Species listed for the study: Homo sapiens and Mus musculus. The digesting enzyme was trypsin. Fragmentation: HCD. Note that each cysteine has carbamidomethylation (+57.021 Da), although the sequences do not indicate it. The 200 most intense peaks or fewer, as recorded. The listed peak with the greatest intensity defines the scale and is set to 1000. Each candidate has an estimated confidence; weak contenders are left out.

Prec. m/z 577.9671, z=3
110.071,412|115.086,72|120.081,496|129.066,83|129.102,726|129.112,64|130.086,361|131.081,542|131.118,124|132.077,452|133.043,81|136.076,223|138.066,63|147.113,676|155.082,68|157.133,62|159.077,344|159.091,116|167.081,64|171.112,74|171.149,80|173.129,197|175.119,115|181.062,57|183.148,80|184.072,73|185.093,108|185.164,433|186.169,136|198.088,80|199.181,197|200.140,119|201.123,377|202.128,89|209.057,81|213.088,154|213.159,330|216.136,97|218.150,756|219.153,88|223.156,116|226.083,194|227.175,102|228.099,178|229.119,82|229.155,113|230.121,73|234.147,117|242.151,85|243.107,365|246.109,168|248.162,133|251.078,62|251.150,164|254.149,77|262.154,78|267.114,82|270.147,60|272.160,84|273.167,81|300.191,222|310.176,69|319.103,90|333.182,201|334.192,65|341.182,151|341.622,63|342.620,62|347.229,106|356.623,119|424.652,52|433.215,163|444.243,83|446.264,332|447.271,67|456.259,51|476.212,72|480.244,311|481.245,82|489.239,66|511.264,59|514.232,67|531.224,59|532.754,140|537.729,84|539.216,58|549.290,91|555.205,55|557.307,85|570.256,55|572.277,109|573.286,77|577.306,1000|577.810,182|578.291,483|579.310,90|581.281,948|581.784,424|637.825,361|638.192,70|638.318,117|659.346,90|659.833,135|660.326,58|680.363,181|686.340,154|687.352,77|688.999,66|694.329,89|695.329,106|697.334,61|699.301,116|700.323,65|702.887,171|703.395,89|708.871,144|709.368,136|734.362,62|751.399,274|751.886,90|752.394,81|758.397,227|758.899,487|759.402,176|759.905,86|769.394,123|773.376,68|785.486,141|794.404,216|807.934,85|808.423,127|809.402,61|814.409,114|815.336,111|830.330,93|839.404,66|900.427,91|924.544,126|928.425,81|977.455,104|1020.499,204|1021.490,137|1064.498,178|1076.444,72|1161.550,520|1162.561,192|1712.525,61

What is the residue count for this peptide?
16 residues.

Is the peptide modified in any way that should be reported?
No, none to report.

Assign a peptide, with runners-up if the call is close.
SASLVLPSYQHSDLSK
Confidence: confident, 99%

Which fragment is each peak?
110.071 → immonium H
129.102 → y1-H2O
130.086 → y1-NH3
131.081 → a2
136.076 → immonium Y
147.113 → y1
159.077 → b2
216.136 → y2-H2O
228.099 → b3-H2O
234.147 → y2
246.109 → b3
254.149 → internal ASL-H2O
272.160 → internal ASL
300.191 → internal SLV
341.182 → b4-H2O
347.229 → y3
444.243 → y4-H2O
476.212 → internal PSYQ
489.239 → y8++
532.754 → y9++
549.290 → y5
572.277 → y10-H2O++
581.281 → y10++
581.784 → y10++ iso1
637.825 → y11++
686.340 → y6
687.352 → y12++
814.409 → y7
977.455 → y8
1064.498 → y9
1161.550 → y10
1162.561 → y10 iso1

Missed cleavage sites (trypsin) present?
Zero.

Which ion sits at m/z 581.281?
The ion observed at m/z 581.281 is y10++. It represents the last 10 residues (PSYQHSDLSK), charge 2+.